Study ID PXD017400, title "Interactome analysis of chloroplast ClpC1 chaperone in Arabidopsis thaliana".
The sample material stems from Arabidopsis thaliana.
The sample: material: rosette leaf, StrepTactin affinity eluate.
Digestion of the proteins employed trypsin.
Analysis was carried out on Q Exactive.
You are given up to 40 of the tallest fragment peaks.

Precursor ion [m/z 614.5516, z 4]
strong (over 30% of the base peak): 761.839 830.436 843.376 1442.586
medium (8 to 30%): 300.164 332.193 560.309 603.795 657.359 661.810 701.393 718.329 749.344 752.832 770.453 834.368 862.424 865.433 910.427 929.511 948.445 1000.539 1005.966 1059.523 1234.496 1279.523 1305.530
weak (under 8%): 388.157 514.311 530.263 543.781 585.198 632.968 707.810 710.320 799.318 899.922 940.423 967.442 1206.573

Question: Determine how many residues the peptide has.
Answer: The peptide is 21 residues long.

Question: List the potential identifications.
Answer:
  LFAIDPIYSNDFGHFHEAHPK (99%)

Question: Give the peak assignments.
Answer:
- y7, 865.433
- y9, 1059.523
- y9²⁺, 530.263
- y10, 1206.573
- y10²⁺, 603.795
- y12²⁺, 718.329
- y13²⁺, 761.839
- y14²⁺, 843.376
- y15²⁺, 899.922
- y16²⁺, 948.445
- y17²⁺, 1005.966
- b3, 332.193
- b5, 560.309
- b6, 657.359
- b7, 770.453
- y13-H2O²⁺, 752.832
- y14-H2O²⁺, 834.368

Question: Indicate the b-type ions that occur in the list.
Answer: b3, b5, b6 and b7.